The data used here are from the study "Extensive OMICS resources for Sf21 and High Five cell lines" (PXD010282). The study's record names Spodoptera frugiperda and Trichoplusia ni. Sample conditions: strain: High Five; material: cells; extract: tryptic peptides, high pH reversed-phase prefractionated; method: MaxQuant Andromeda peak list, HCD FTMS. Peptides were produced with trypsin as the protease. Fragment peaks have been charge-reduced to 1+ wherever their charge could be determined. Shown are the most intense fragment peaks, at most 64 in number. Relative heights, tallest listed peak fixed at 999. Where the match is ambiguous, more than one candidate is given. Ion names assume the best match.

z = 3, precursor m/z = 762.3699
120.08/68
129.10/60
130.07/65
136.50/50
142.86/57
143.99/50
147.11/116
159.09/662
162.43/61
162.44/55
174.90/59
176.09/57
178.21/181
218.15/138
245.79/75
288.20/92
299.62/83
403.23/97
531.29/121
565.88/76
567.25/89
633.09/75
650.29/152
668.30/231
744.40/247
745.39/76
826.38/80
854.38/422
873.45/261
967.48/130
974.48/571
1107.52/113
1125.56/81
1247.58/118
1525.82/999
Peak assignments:
147.11 y1 +K
218.15 y2 +A
403.23 y4 +GQ
531.29 y5 +Q
744.40 y7 +NV
873.45 y8 +E
974.48 y9 +T
1247.58 y11 +SW
567.25 b5
668.30 b6 +T
854.38 b7 +W
967.48 b8 +L
129.10 y1-18
650.29 b6-18
1107.52 b10-18
159.09 imm. W
Putative peptide: HDNTVTWLASWTENVQGQAK
Match probability: 99%
Alternative assignments: n/a
Elemental formula: C100H149N29O33
Share of listed intensity explained: 60%
Backbone bonds with an ion: 12 of 19
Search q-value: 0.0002
Precursor neutral mass: 2284.088 Da
Order not shown by the fragments: H1-V5, S10-W11, N14-V15, G17-Q18